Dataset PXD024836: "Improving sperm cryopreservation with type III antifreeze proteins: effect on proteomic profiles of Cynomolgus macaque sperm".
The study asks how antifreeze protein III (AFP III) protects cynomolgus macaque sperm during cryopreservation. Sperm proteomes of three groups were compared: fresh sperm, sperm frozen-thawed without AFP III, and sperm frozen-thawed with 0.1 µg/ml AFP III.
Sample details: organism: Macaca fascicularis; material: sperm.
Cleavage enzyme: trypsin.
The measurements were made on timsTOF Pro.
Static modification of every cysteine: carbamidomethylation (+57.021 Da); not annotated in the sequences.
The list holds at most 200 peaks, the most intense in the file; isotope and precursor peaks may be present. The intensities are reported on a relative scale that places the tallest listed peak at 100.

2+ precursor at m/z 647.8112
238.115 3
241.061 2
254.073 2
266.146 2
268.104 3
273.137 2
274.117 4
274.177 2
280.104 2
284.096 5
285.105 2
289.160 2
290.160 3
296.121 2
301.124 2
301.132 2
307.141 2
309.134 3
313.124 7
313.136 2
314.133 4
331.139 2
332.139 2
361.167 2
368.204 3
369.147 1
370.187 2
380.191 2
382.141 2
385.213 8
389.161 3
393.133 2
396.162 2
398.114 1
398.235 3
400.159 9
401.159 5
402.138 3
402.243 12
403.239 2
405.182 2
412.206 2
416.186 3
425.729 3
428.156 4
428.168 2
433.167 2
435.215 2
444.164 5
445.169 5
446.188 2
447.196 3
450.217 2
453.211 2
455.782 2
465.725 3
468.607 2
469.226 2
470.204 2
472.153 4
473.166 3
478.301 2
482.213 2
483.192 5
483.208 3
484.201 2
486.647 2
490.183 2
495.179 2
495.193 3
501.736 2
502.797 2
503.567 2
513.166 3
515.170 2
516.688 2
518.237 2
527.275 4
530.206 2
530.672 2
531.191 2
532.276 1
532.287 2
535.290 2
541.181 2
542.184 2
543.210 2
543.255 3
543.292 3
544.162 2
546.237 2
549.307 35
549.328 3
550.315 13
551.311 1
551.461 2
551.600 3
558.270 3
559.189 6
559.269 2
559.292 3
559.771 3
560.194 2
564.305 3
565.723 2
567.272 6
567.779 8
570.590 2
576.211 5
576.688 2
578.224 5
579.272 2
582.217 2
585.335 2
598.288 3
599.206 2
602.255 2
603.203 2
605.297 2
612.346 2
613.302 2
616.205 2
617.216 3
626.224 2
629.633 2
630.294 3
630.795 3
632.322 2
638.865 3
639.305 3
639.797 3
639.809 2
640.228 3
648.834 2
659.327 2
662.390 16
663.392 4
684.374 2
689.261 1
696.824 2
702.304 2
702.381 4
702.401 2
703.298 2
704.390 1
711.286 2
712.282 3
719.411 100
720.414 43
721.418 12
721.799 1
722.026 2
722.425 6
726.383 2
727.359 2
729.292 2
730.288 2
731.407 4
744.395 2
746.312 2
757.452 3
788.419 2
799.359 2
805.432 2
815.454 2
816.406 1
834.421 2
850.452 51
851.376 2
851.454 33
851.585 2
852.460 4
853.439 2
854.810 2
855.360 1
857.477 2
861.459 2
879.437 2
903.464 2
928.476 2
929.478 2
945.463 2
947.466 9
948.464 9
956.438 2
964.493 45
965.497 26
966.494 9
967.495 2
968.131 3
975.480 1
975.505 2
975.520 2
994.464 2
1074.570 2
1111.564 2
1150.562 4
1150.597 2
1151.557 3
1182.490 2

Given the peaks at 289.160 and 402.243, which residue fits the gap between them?
It works out to 113.083, which fits leucine or isoleucine (L/I) (residue mass 113.084).

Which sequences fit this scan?
GSWNMGIFLNR (99%)

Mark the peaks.
- 289.160: y2
- 402.243: y3
- 549.307: y4
- 662.390: y5
- 719.411: y6
- 850.452: y7
- 425.729: y7(2+)
- 964.493: y8
- 1150.562: y9
- 331.139: b3
- 576.211: b5
- 746.312: b7
- 385.213: y3-NH3
- 532.287: y4-NH3
- 702.381: y6-NH3
- 947.466: y8-NH3
- 567.272: y9-NH3(2+)
- 313.124: b3-H2O
- 428.156: b4-NH3
- 559.189: b5-NH3
- 616.205: b6-NH3
- 729.292: b7-NH3
- 639.305: precursor-NH3(2+)
- 274.117: internal SW
- 301.124: internal WN
- 550.315: y4 isotope
- 639.809: precursor-NH3(2+) isotope
- 663.392: y5 isotope
- 720.414: y6 isotope
- 721.418: y6 2nd isotope
- 722.425: y6 3rd isotope
- 851.454: y7 isotope
- 852.460: y7 2nd isotope
- 948.464: y8-NH3 isotope
- 965.497: y8 isotope
- 966.494: y8 2nd isotope
- 967.495: y8 3rd isotope
- 1151.557: y9 isotope

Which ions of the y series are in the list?
y2, y3, y4, y5, y6, y7, y8 and y9.

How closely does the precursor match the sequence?
Calc. m/z 647.8217, error -16.2 ppm.

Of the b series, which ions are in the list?
b3, b5 and b7.